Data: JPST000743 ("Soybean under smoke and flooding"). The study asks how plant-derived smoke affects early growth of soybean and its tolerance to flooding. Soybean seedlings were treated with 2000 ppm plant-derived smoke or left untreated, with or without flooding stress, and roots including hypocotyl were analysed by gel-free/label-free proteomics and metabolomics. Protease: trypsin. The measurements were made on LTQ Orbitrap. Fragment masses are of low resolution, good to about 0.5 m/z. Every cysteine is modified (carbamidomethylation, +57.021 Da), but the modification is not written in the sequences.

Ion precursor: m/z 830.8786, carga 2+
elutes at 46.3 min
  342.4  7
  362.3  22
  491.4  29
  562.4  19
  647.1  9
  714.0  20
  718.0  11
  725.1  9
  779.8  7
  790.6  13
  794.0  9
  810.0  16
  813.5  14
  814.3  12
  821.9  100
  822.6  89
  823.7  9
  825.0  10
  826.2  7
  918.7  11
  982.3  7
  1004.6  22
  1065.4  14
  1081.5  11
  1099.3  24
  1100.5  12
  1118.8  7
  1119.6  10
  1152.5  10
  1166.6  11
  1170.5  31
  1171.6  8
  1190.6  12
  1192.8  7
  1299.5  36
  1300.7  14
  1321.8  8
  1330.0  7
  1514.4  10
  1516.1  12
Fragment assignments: y3+ = 362.3, y4+ = 491.4, y5+ = 562.4, y12++ = 714.0, y7+ = 790.6, prec-H2O++ = 821.9, y8+ = 918.7, b8-H2O+ = 982.3, y9+ = 1065.4, b9-H2O+ = 1081.5, b10-H2O+ = 1152.5, y10+ = 1166.6, b10+ = 1170.5, b10+ 13C = 1171.6, b11+ = 1299.5, b11+ 13C = 1300.7
Candidate peptides:
#1 SFMETFQEVAESQK - 99%
PTMs: none
Calculated monoisotopic mass: 1659.7450 Da
Intensity explained: 51%
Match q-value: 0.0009